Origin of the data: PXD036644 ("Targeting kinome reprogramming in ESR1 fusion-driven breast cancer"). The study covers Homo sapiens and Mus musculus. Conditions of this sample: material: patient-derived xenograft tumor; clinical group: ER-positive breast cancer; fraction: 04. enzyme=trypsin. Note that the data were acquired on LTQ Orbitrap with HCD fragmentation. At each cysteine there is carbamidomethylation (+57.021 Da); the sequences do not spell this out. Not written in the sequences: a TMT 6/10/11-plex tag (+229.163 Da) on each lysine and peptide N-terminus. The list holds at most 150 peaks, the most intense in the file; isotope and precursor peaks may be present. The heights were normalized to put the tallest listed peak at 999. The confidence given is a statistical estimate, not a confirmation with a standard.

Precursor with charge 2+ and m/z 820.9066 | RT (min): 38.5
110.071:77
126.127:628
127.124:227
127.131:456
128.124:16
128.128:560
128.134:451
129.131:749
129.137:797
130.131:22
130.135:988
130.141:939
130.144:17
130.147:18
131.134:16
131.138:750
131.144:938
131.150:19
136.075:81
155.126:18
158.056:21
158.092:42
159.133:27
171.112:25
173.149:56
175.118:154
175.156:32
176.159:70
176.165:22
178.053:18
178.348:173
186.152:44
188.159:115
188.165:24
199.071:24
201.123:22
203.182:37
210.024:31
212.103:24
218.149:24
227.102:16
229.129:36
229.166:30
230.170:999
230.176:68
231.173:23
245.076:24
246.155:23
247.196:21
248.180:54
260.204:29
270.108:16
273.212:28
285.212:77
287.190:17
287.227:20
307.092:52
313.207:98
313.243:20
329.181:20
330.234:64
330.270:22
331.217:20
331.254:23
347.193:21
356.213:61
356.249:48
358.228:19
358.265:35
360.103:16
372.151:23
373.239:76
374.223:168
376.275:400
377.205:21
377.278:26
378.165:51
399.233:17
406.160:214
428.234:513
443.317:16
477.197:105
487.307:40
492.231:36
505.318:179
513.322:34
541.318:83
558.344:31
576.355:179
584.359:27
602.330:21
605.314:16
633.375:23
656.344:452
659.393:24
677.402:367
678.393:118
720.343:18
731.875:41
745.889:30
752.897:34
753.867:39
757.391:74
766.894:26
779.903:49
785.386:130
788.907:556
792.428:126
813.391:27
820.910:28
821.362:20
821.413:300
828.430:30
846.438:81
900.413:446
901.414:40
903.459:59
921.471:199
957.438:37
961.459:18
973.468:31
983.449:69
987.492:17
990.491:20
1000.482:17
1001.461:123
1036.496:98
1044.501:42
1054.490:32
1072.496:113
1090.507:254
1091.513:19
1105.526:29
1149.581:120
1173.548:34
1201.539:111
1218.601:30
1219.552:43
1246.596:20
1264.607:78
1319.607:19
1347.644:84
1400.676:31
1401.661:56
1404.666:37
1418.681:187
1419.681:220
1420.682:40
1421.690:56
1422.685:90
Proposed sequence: M[Oxidation]DLDEDTAEK
ID confidence: tentative
Other candidates: M[Oxidation]DIDEDTAEK - tentative
Mass alone cannot separate the I and L versions.
Observed mass: 1639.799 Da
Peak identities under the best match: 126.127 = reporter ion | 127.124 = reporter ion | 127.131 = reporter ion | 128.124 = reporter ion | 128.128 = reporter ion | 128.134 = reporter ion | 129.131 = reporter ion | 129.137 = reporter ion | 130.131 = reporter ion | 130.135 = reporter ion | 130.141 = reporter ion | 130.144 = reporter ion | 130.147 = reporter ion | 131.134 = reporter ion | 131.138 = reporter ion | 131.144 = reporter ion | 131.150 = reporter ion | 230.170 = whole tag | 231.173 = whole tag 13C | 358.265 = y1-H2O | 376.275 = y1 | 377.205 = b1 | 377.278 = y1 13C | 428.234 = b2-CH4SO | 487.307 = y2-H2O | 492.231 = b2 | 505.318 = y2 | 541.318 = b3-CH4SO | 558.344 = y3-H2O | 576.355 = y3 | 605.314 = b3 | 656.344 = b4-CH4SO | 659.393 = y4-H2O | 677.402 = y4 | 720.343 = b4 | 785.386 = b5-CH4SO | 788.907 = parent-CH4SO 2+ | 792.428 = y5 | 820.910 = parent 2+ | 900.413 = b6-CH4SO | 901.414 = b6-CH4SO 13C | 903.459 = y6-H2O | 921.471 = y6 | 1001.461 = b7-CH4SO | 1036.496 = y7 | 1072.496 = b8-CH4SO | 1149.581 = y8 | 1201.539 = b9-CH4SO | 1246.596 = y9-H2O | 1264.607 = y9